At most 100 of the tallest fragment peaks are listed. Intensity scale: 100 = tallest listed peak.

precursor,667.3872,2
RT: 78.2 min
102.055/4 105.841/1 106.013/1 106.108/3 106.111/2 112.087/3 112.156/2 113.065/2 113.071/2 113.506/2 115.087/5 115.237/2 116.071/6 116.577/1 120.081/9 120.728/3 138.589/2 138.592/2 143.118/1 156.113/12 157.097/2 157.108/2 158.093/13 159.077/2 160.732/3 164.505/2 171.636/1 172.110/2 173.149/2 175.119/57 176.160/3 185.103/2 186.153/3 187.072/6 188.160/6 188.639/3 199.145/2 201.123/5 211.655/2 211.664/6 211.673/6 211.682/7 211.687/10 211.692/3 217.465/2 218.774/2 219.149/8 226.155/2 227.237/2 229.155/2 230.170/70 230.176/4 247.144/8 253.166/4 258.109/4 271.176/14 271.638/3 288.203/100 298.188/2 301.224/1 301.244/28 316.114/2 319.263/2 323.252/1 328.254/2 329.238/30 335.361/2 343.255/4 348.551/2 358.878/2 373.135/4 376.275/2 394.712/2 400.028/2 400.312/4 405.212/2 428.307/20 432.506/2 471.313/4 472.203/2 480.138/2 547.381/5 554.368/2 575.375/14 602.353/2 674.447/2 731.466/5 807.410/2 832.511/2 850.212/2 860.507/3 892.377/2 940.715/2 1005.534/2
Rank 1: (+229.16)-VVFVGEADIR
Confidence in the match: 0.99
Formula: C58[13C]4H101N14[15N]O17; Calculated monoisotopic mass: 1332.7604 Da; Matched intensity: 70%; Residues the ladder does not order: A7-D8
Identified fragments:
E immonium: 102.055
R-NH3 immonium: 112.087
F immonium: 120.081
int(VG): 157.097
y1-H2O: 157.108
y1-NH3: 158.093
int(GE-CO): 159.077
y1: 175.119
int(GE): 187.072
int(VF-CO): 219.149
cleaved tag: 230.170
int(VF): 247.144
int(GEA): 258.109
y2-NH3: 271.176
y2: 288.203
a1: 301.244
int(EAD): 316.114
b1: 329.238
int(GEAD): 373.135
a2: 400.312
b2: 428.307
a3: 547.381
b3: 575.375
b4: 674.447
b5: 731.466
a6: 832.511
b6: 860.507
y9: 1005.534

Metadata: The sample derives from Drosophila melanogaster. EdU pulse (about 10 min) or thymidine chase (30 min), formaldehyde fixation, click biotinylation, streptavidin capture; trypsin digestion, TMT10plex labelling, MudPIT LC-MS/MS on Exploris 480 (embryos) or Q Exactive HF (S2 cells), Proteome Discoverer search results. Conditions of this sample: material: whole embryos; time: 3-5 h after egg laying (post-MZT); extract: iPOND streptavidin pull-down of EdU-labelled nascent chromatin; multiplexed conditions: EdU pulse and thymidine chase replicates. The protein sample was treated with trypsin for digestion. For these spectra the fragmentation method was HCD.